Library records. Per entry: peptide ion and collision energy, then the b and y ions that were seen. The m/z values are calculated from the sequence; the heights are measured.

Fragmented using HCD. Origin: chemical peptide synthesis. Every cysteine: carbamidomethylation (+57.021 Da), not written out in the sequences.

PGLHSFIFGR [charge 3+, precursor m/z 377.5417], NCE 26
155.081	4	b2
175.119	11	y1
190.108	2	y3²⁺
203.116	16	b4²⁺
232.140	17	y2
246.632	16	b5²⁺
268.166	2	b3
320.166	8	b6²⁺
376.708	1	b7²⁺
379.209	100	y3
405.224	15	b4
432.230	18	y7²⁺
488.772	1	y8²⁺
492.293	66	y4
517.283	15	y9²⁺
639.361	29	y5
726.393	27	y6
752.409	2	b7
863.452	2	y7

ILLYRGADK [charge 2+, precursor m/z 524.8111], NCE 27
147.113	16	y1
227.175	49	b2
262.140	6	y2
333.177	1	y3
340.259	5	b3
355.185	1	y6²⁺
390.198	4	y4
411.727	28	y7²⁺
451.758	1	b8²⁺
468.269	49	y8²⁺
546.299	5	y5
659.424	3	b5
709.363	29	y6
716.445	1	b6
787.482	5	b7
822.447	100	y7
902.509	24	b8
935.531	24	y8

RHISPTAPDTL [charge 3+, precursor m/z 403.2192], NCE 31
132.102	83	y1
233.150	33	y2
247.645	37	b4²⁺
294.167	58	b2
296.172	29	b5²⁺
346.696	29	b6²⁺
407.251	33	b3
494.283	81	b4
692.384	51	b6
763.421	100	b7
975.501	18	b9